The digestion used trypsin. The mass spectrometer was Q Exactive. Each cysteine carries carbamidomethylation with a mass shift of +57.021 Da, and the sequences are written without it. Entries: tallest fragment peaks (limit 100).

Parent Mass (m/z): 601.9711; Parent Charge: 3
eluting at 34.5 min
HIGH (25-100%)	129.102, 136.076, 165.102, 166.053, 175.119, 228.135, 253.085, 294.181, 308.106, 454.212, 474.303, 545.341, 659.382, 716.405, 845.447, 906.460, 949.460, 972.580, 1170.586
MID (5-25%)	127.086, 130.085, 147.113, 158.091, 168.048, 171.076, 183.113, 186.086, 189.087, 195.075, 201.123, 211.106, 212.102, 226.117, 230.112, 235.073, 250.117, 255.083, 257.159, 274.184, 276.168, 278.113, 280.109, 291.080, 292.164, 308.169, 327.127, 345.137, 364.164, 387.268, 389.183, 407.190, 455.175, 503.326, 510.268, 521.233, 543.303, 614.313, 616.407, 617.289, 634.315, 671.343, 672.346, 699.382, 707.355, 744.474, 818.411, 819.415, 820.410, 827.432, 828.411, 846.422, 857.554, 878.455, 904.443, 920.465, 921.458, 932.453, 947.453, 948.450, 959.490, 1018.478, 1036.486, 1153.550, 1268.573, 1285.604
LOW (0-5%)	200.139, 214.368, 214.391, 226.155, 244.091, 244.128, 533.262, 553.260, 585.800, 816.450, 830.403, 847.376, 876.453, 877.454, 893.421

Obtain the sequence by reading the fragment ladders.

For precursor m/z 601.9711 and charge 3+: neutral mass 1802.891 Da.

In the y series, reading runs from the C-terminus and begins at water plus a proton (19.018):
y1 175.119: +156.101 = R
y2 274.184: +99.065 = V
y3 387.268: +113.084 = L/I
y4 474.303: +87.035 = S
y5 545.341: +71.038 = A
y6 659.382: +114.041 = N
y7 716.405: +57.023 = G
y8 845.447: +129.042 = E
y9 959.490: +114.043 = N
y11 1170.586: +211.096 = a mass that would fit N + P
y12 1285.604: +115.018 = D
Gap between the last y ion and the whole peptide (MH+): 518.29 = a gap, left open

Reading from the N-terminal end, the b series starts at a proton (1.007):
b2 228.135: +227.128 = a mass that would fit A + R, or L/I + N, or Q + V
b? 634.315: +406.180 = a gap, left open

From b 228.135, y 1285.604 and the neutral mass: 291.17 = a mass that would fit K + Y

Partial sequence: (227.128 Da)(291.17 Da)D(211.096 Da)NEGNASLVR. L = Leu or Ile.

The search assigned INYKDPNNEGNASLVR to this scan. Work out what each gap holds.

227.128: IN, 227.127 by calculation
291.17: YK, 291.158 by calculation
211.096: PN, 211.096 by calculation
Whole peptide: calculated 1802.891 Da, measured 1802.891.

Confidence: 99%
Marked peaks:
716.41: y7
1170.59: y11
175.12: y1
545.34: y5
228.14: b2
845.45: y8
474.30: y4
136.08: imm Y
659.38: y6
959.49: y9
1153.55: y11-NH3
387.27: y3
634.32: b5
211.11: b2-NH3
407.19: int. YKD
521.23: int. NYKD
1285.60: y12
617.29: b5-NH3
828.41: y8-NH3
274.18: y2
699.38: y7-NH3
707.36: y13^2
158.09: y1-NH3
827.43: y8-H2O
1268.57: y12-NH3
257.16: y2-NH3
200.14: a2
585.80: y11^2